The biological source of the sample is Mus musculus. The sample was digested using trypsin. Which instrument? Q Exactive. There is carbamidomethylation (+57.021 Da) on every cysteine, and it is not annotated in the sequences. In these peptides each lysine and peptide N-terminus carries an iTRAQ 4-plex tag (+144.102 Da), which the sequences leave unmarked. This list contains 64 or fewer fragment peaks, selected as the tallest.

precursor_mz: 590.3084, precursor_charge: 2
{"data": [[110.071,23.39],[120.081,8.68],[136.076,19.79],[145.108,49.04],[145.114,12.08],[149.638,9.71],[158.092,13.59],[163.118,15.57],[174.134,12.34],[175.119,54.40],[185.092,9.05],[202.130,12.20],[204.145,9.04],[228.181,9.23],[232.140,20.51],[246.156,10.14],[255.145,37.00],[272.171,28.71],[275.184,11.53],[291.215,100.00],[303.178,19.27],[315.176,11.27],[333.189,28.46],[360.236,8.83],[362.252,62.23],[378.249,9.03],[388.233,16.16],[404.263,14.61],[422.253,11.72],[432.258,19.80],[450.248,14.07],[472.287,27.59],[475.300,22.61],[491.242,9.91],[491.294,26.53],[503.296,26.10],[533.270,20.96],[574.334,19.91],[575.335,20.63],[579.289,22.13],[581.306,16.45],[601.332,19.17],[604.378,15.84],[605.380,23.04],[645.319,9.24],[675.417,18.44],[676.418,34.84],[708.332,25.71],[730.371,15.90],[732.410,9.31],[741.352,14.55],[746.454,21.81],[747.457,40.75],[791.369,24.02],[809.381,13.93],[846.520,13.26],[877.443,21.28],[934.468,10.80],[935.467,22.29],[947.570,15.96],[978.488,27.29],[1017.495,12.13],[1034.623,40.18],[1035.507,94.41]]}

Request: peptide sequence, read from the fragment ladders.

Taking the precursor at m/z 590.3084 with its charge of 2+, we get a neutral mass of 1178.602 Da.

y ions in order from the C-terminus, measured from water plus a proton (19.018):
y1 175.119: +156.101 = R
y2 272.171: +97.052 = P
y4 472.287: +200.116 = tentatively L/I + S, or T + V, order unknown
y5 601.332: +129.045 = E
y6 730.371: +129.039 = E
y7 877.443: +147.072 = F
y8 978.488: +101.045 = T
What is left from the last y ion to MH+: 201.12 = G with the terminal +144.10

b-ion series, N-terminus onward, starting at 1.007 (a proton):
b1 202.130: +201.123 = G with the terminal +144.10
b2 303.178: +101.048 = T
b3 450.248: +147.070 = F
b4 579.289: +129.041 = E
b5 708.332: +129.043 = E
b6 809.381: +101.049 = T
Interval from the last b ion to the full peptide (MH+ less H2O): 352.22 = an unassigned stretch

b 809.381 plus y 272.171 differs from the neutral mass plus two protons by 99.06 = V

Calculated mass 1178.605 Da; matched peptide GTFEETVPR.

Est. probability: 99%
Interpreted peaks:
y1+: 175.12
y2+: 272.17
y4+: 472.29
y5+: 601.33
y6+: 730.37
y7+: 877.44
y8+: 978.49
b1+: 202.13
b2+: 303.18
b3+: 450.25
b4+: 579.29
b5+: 708.33
b6+: 809.38
y1-NH3+: 158.09
y2-NH3+: 255.15
b6-H2O+: 791.37
a1+: 174.13
a2+: 275.18
a3+: 422.25
p-H2O++: 581.31
F immonium: 120.08
intact tag: 145.11